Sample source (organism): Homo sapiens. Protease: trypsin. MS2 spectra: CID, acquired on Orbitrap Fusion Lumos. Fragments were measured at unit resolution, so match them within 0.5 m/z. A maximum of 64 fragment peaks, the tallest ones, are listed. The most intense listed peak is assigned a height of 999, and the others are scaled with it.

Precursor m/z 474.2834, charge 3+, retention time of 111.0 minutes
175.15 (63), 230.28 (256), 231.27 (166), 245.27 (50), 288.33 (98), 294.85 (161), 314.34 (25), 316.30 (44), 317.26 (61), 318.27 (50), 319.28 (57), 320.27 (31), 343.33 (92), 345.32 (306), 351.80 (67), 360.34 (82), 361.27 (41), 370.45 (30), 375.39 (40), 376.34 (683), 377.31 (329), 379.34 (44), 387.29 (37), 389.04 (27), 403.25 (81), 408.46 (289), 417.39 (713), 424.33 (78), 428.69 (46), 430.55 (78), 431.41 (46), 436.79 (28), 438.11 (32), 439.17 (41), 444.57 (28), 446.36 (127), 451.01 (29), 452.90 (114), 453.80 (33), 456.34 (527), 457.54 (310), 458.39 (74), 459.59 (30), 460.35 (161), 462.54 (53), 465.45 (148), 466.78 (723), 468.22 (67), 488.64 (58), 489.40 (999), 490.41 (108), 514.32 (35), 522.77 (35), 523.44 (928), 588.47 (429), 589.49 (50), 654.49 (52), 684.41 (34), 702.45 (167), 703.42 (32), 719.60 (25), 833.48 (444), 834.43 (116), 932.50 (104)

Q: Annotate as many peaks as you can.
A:
376.34 y(1) +K[+229.1629]
489.40 y(2) +L
245.27 y(2) 2+
588.47 y(3) +V
294.85 y(3) 2+
719.60 y(4) +M
360.34 y(4) 2+
702.45 b(4)
833.48 b(5) +M
417.39 b(5) 2+
932.50 b(6) +V
466.78 b(6) 2+
523.44 b(7) 2+ +L
684.41 b(4)-H2O
408.46 b(5)-H2O 2+
490.41 y(2) isotope
589.49 y(3) isotope
703.42 b(4) isotope
834.43 b(5) isotope

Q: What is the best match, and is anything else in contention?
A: [+229.1629]-AWNTMVLK[+229.1629] (0.99)